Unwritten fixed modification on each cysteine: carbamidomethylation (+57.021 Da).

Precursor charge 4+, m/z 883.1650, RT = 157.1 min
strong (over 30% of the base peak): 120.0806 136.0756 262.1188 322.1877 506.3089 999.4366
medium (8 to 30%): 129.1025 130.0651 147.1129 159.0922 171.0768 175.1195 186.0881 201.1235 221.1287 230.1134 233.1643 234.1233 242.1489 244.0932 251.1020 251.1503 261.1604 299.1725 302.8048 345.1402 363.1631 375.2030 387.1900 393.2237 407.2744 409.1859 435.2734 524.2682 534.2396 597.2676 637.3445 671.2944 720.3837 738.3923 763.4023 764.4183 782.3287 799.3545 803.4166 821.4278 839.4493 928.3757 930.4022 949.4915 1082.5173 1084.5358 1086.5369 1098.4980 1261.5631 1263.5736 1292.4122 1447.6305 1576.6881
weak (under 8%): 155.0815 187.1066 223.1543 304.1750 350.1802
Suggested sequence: LAHLAMTTQDYSTFNFLQWYVAEQHEEEK, probability 98%
Formula: C160H229N39O50S | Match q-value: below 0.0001 | Organism: Proteus mirabilis | Precursor neutral mass: 3528.631 Da
Fragment matches: 147.1129 y1, 534.2396 y4, 671.2944 y5, 799.3545 y6, 999.4366 y8, 1098.4980 y9, 1261.5631 y10, 1447.6305 y11, 322.1877 b3, 435.2734 b4, 506.3089 b5, 637.3445 b6, 738.3923 b7, 839.4493 b8, 1082.5173 b10, 129.1025 y1-H2O, 387.1900 y3-H2O, 782.3287 y6-NH3, 304.1750 b3-H2O, 720.3837 b7-H2O, 821.4278 b8-H2O, 949.4915 b9-H2O, 407.2744 a4, 223.1543 int(HL-CO), 230.1134 int(TQ), 233.1643 int(FL-CO), 234.1233 int(FN-CO), 242.1489 int(LQ), 244.0932 int(QD), 251.1020 int(YS), 251.1503 int(HL), 261.1604 int(FL), 262.1188 int(FN), 345.1402 int(TQD), 363.1631 int(TFN), 375.2030 int(NFL), 393.2237 int(AHLA), 409.1859 int(FNF), 120.0806 imm. F, 136.0756 imm. Y, 159.0922 imm. W

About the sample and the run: Organisms in this study: Candida albicans and Proteus mirabilis HI4320. Digestion enzyme: trypsin. Source instrument: Q Exactive HF.